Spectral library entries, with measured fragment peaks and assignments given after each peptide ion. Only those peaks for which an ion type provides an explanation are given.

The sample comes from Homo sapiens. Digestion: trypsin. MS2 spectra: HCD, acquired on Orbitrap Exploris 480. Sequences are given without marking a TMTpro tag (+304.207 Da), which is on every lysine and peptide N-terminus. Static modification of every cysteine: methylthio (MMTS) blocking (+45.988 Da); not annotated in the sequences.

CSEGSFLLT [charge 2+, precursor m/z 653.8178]
'120.066' '2.8' <y1>
'120.081' '100.0' <immonium F>
'199.181' '4.5' <int(LL-CO)>
'215.139' '8.3' <y2-H2O>
'217.082' '1.4' <int(SE)>
'227.176' '1.8' <int(LL)>
'233.150' '5.9' <y2>
'305.215' '3.6' <intact tag>
'426.217' '1.6' <a1>
'454.212' '10.1' <b1>
'523.234' '2.5' <b2-H2O>
'541.244' '10.5' <b2>
'642.291' '2.8' <a3>
'670.287' '11.6' <b3>
'727.308' '19.8' <b4>
'786.345' '14.8' <a5>
'796.330' '34.8' <b5-H2O>
'814.340' '50.8' <b5>
'933.414' '17.3' <a6>
'943.398' '9.0' <b6-H2O>
'961.409' '15.9' <b6>
Conf.: near certain